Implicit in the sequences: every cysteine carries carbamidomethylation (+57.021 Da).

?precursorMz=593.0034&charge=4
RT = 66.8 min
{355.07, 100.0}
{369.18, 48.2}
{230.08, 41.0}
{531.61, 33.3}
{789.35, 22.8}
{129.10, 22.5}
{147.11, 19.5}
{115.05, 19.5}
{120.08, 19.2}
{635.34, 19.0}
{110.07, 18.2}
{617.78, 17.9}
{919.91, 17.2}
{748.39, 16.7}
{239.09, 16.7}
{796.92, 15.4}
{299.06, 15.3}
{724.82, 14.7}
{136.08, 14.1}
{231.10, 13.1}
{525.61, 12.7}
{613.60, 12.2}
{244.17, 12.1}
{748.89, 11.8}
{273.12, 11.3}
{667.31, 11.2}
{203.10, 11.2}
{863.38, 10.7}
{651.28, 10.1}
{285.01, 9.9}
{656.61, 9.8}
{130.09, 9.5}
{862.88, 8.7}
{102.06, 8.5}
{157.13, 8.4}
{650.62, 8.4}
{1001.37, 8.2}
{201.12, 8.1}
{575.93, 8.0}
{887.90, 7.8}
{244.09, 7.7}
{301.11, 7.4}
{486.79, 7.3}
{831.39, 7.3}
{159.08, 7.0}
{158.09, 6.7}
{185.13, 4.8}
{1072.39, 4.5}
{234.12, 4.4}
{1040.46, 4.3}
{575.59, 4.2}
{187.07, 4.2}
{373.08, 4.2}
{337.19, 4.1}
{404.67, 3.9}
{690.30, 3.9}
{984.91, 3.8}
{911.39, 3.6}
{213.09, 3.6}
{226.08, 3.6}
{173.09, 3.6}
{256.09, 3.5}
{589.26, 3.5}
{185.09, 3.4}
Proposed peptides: {"GGDATENFEDVGHSTDAREM[Oxidation]SK": "confident"}
Modified residues: oxidation on M20; Chemical formula: C94H145N29O41S; Calculated monoisotopic mass: 2367.9873 Da; Matched intensity: 49%; Bond coverage: 14 of 21; Protein match: Cytochrome b5 (CYB5A, P00167); Residues: 56-77; Species: Homo sapiens; Neutral mass: 2367.984 Da; Order not fixed by the main ion series: S14-D16, A17-S21
Ion assignments: 102.06 -> imm(E), 110.07 -> imm(H), 115.05 -> b2, 120.08 -> imm(F), 129.10 -> y1-H2O, 130.09 -> y1-NH3, 147.11 -> y1, 230.08 -> b3, 244.09 -> int. GDA, 273.12 -> a4, 301.11 -> b4, 337.19 -> y6-CH4SO^2, 369.18 -> y6^2, 575.59 -> y15^3, 575.93 -> y15^3+i, 589.26 -> y10^2, 613.60 -> y16^3, 617.78 -> y11^2, 656.61 -> y17^3, 667.31 -> y12^2, 690.30 -> y18^3, 724.82 -> y13^2, 789.35 -> y14^2, 862.88 -> y15^2, 863.38 -> y15^2+i, 887.90 -> y16-CH4SO^2, 911.39 -> y16-NH3^2, 919.91 -> y16^2, 1040.46 -> y9

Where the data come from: Species: Homo sapiens. Sample details: method: Q Exactive, LC-MS/MS. Fragmentation | HCD.